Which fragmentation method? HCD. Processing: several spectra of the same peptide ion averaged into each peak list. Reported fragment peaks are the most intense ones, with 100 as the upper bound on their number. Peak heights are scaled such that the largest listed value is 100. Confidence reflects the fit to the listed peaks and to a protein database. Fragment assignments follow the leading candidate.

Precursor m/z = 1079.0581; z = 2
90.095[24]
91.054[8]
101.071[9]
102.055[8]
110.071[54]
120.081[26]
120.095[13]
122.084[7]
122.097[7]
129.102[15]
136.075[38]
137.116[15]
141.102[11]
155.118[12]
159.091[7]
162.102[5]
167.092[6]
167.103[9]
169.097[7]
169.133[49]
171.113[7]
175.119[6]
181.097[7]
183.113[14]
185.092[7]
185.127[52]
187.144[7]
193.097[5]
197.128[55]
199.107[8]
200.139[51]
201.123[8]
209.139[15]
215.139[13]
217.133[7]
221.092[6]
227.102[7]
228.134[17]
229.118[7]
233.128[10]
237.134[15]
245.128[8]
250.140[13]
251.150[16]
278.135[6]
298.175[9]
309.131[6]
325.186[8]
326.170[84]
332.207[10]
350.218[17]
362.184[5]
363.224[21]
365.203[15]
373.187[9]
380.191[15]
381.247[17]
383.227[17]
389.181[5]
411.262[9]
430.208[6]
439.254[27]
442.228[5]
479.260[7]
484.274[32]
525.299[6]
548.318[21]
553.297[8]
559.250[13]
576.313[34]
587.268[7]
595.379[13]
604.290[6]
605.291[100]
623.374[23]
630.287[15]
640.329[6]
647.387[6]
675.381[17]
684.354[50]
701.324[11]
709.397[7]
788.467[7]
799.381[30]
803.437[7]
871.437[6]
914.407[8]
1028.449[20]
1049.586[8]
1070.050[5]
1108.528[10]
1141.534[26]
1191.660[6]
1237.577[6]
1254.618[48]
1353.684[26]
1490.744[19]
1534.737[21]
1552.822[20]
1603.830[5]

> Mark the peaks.
y1 +R[Label:13C(6)15N(4)]: 185.127
y4 +GAE: 442.228
y5 +Y: 605.291
y10: 1108.528
y11 +E: 1237.577
y14 +PSL: 1534.737
b2 +IT: 215.139
b3 +R[Label:13C(6)15N(4)]: 381.247
b5 +IE: 623.374
b9: 1049.586
b9++: 525.299
b11 +AA: 1191.660
b14 +FVD: 1552.822
b2-H2O: 197.128
a2: 187.144
a5: 595.379
p-H2O++: 1070.050
int PSL: 298.175
immonium E: 102.055
immonium F: 120.081
immonium Y: 136.075

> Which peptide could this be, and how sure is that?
{"ITR[Label:13C(6)15N(4)]IEPSLEAAFVDYGAER[Label:13C(6)15N(4)]": "99%"}